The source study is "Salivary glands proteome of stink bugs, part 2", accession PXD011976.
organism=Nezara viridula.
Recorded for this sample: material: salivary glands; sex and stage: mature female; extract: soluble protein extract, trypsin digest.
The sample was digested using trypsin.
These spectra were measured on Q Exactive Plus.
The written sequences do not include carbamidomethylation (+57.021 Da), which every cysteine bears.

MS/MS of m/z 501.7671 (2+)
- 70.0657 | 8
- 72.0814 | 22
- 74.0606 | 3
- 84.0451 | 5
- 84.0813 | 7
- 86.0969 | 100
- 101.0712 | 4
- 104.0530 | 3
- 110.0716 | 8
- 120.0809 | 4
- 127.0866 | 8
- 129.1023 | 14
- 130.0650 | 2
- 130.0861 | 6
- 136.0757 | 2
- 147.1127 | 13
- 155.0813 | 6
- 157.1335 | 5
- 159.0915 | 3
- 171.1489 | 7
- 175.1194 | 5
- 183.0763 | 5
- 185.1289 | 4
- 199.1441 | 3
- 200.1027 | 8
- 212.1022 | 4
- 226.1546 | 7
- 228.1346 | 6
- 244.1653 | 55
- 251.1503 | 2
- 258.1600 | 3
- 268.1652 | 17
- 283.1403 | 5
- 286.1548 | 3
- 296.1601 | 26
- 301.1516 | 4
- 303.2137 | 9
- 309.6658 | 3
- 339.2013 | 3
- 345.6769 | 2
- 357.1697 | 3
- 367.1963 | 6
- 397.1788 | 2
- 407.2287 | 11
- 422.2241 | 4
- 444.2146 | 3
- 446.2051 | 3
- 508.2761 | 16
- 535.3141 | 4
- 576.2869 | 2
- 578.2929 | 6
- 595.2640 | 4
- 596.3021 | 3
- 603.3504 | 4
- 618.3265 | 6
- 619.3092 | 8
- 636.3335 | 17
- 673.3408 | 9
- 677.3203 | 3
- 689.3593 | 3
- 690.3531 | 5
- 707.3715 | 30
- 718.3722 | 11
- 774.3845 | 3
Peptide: [Gln->pyro-Glu]-QAIAQTYPK
Confidence: high
Modifications: cyclisation to pyroglutamate on the N-terminus | Chemical formula: C46H71N11O14 | Error: +1.4 ppm | Matched intensity: 74% | Backbone bonds with an ion: 7 of 8 | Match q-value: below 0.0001
Marked peaks: 70.07 imm(P) | 74.06 imm(T) | 84.05 a(1) | 84.08 imm(K-NH3) | 86.10 imm(L/I) | 101.07 imm(Q) | 129.10 y(1)-H2O | 130.09 y(1)-NH3 | 136.08 imm(Y) | 147.11 y(1) | 155.08 a(2) | 157.13 int(AI-CO) | 183.08 b(2) | 185.13 int(AI) | 200.10 int(AQ) | 226.15 y(2)-H2O | 244.17 y(2) | 268.17 a(3) | 283.14 int(AQT-H2O) | 296.16 b(3) | 301.15 int(AQT) | 309.67 y(5)-H2O++ | 339.20 a(4) | 345.68 y(6)-NH3++ | 367.20 b(4) | 407.23 y(3) | 508.28 y(4) | 578.29 b(6)-H2O | 596.30 b(6) | 618.33 y(5)-H2O | 619.31 y(5)-NH3 | 636.33 y(5) | 689.36 y(6)-H2O | 707.37 y(6)